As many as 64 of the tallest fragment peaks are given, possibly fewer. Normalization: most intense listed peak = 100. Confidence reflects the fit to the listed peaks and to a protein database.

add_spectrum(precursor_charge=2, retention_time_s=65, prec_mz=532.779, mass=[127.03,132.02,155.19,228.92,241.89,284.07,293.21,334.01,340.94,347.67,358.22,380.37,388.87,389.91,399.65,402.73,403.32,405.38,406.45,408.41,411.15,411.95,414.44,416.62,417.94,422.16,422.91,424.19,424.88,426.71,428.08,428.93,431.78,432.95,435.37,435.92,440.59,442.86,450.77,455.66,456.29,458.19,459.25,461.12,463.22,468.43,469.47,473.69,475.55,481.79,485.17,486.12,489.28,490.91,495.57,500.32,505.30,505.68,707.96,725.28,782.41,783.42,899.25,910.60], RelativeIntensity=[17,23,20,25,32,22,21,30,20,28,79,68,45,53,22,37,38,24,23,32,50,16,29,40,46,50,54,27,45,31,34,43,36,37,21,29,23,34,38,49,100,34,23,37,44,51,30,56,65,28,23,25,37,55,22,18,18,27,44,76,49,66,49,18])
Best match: GPQGPQGPAGAK
Conf.: fairly high
Modified residues: none | Molecular formula: C45H73N15O15 | Calculated monoisotopic mass: 1063.5411 Da | Matched intensity: 8% | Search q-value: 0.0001 | Source protein: Collagen triple helix repeat (Nmar_0682, A9A489) | Residues: 383-394 | Organism: Nitrosopumilus maritimus | Neutral mass: 1063.543 Da
Assignments: 127.03 a2 | 155.19 b2 | 500.32 y6 | 725.28 y8 | 782.41 y9 | 910.60 y10

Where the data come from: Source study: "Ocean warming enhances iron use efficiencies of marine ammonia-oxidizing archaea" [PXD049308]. Source species: Nitrosopumilus maritimus SCM1. Conditions of this sample: strain: SCM1; material: whole cells; medium: trace metal clean medium with 1 mM ammonia. Proteins were subjected to digestion with trypsin. Run on Orbitrap Fusion. Fragment tolerance: 0.5 m/z.